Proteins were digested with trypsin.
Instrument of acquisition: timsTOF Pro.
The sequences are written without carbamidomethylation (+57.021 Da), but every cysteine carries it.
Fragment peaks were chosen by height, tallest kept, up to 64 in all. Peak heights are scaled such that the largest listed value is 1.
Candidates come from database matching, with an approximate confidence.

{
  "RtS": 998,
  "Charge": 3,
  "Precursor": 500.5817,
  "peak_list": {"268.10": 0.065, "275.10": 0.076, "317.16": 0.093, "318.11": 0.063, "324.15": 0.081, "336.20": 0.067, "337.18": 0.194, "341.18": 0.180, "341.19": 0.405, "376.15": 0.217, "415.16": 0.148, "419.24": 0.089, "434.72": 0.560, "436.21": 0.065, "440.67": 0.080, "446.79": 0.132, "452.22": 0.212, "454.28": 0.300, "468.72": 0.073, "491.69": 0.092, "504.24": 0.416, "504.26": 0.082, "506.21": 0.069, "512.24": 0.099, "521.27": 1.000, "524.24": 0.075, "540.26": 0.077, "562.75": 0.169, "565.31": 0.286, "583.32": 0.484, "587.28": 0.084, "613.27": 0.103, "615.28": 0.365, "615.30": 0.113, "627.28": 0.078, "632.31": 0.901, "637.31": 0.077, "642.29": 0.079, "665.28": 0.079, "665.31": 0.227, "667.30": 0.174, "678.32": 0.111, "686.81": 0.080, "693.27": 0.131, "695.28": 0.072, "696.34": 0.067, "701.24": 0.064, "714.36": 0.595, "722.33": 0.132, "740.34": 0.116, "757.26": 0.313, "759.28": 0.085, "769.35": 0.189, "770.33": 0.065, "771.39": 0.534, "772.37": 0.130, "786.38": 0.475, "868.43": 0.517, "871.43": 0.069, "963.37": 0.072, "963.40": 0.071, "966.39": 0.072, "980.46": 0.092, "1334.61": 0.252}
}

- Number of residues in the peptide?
  Peptide length = 13 residues.

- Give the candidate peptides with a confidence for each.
  KPDYQPGMELHGK 99%

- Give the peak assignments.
  y3 (341.19) | y4 (454.28) | y5 (583.32) | y6 (714.36) | y7 (771.39) | y8 (868.43) | y8++ (434.72) | b3 (341.18) | b4 (504.24) | b5 (632.31) | b7 (786.38) | y5-H2O (565.31) | y6-H2O (696.34) | b3-NH3 (324.15) | b5-NH3 (615.28) | b7-NH3 (769.35) | PDY internal (376.15) | PGME internal (415.16) | PGMELH internal (665.31)

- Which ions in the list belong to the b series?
  b3, b4, b5 and b7.

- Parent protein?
  Electron transfer flavoprotein-ubiquinone oxidoreductase (fzeA, A0A0H3C7Z9), residues 172 to 184.

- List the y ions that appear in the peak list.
  y3, y4, y5, y6, y7 and y8.

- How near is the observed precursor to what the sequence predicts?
  Referenced to the computed m/z of 500.5819, the error is -0.4 ppm.